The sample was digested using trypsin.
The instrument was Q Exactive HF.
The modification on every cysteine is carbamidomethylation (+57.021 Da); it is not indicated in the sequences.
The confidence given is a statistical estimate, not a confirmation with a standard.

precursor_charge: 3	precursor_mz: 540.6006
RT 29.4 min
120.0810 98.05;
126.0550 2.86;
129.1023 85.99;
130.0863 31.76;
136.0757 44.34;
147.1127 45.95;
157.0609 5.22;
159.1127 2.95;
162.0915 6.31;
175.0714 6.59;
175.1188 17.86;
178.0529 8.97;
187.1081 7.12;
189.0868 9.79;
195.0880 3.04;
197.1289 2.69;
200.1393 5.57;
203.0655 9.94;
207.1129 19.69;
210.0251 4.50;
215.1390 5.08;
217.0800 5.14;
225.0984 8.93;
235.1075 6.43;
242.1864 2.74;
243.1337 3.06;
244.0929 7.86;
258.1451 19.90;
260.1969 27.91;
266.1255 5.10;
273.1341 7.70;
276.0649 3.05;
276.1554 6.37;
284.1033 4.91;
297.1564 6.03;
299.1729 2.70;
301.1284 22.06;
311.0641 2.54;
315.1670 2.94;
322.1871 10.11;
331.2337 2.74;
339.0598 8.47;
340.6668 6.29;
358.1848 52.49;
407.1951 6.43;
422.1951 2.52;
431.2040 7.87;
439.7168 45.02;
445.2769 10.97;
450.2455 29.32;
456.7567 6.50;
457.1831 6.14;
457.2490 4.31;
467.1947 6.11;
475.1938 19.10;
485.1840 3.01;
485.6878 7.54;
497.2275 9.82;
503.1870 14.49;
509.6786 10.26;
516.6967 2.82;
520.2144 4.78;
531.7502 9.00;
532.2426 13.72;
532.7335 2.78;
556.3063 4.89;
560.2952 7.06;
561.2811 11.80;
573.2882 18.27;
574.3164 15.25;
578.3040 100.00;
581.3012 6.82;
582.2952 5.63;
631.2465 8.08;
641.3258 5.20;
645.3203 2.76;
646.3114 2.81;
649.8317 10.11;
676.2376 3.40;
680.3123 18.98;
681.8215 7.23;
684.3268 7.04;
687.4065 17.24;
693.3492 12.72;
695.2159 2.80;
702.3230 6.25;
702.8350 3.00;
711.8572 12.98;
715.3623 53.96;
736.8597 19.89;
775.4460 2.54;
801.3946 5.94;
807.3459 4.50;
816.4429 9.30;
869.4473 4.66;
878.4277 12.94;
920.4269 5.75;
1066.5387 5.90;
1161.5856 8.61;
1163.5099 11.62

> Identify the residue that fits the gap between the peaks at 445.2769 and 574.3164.
The gap amounts to 129.0395; the matching residue is glutamate (E) at residue mass 129.0426.

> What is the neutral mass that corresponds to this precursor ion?
1618.780 Da = 3 × (m/z − 1.00728).

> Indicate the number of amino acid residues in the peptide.
Its length is 14 residues.

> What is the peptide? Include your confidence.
{"FSSHGCKELENALK": "secure"}

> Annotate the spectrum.
immonium F: 120.0810
y1-H2O: 129.1023
y1: 147.1127
y1-NH3: 130.0863
y2: 260.1969
y13²⁺: 736.8597
a2: 207.1129
internal GCKE: 475.1938
y6: 687.4065
y5: 574.3164
y12²⁺: 693.3492
y4: 445.2769
y11²⁺: 649.8317
y7: 816.4429
y10: 1161.5856
y12-H2O²⁺: 684.3268
y10²⁺: 581.3012
b2: 235.1075
b8²⁺: 467.1947
y11-NH3²⁺: 641.3258
y5-H2O: 556.3063
b6: 676.2376
y2-H2O: 242.1864
y3: 331.2337
internal NAL: 299.1729

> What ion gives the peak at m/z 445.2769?
Peak at m/z 445.2769, assigned y4: the last 4 residues (NALK), charge 1+.

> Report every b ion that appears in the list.
b2, b6 and b8.